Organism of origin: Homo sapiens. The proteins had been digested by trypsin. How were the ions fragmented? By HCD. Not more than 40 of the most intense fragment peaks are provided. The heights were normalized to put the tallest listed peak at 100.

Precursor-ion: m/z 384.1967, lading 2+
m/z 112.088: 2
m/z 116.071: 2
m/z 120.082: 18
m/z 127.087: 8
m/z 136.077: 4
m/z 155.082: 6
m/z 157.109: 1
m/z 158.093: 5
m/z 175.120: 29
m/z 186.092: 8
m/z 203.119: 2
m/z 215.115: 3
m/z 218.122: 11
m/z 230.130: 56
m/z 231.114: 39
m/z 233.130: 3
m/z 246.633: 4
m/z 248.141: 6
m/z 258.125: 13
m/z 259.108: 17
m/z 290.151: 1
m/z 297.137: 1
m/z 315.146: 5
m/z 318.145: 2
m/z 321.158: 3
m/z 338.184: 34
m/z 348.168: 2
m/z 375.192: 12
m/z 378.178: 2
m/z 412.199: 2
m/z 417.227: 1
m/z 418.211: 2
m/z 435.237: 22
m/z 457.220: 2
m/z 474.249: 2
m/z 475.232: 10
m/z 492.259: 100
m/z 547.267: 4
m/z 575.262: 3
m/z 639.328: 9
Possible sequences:
* QFGPYR (confidence 99%)
PTMs: none; Molecular formula: C36H50N10O9; Theoretical neutral mass: 766.3762 Da; Share of listed intensity explained: 70%; Protein: WD repeat-containing protein 46 (WDR46, O15213); Protein positions: 195-200; Organism: Homo sapiens; Residues whose order the peaks leave open: none
Ions assigned:
175.120  y1
338.184  y2
435.237  y3
492.259  y4
246.633  y4²⁺
639.328  y5
157.109  y1-H2O
158.093  y1-NH3
321.158  y2-NH3
417.227  y3-H2O
418.211  y3-NH3
474.249  y4-H2O
475.232  y4-NH3
258.125  b2-H2O
259.108  b2-NH3
315.146  b3-H2O
412.199  b4-H2O
575.262  b5-H2O
248.141  a2
375.192  p-H2O²⁺
127.087  int GP-CO
155.082  int GP
318.145  int GPY
112.088  imm(R-NH3)
120.082  imm(F)
136.077  imm(Y)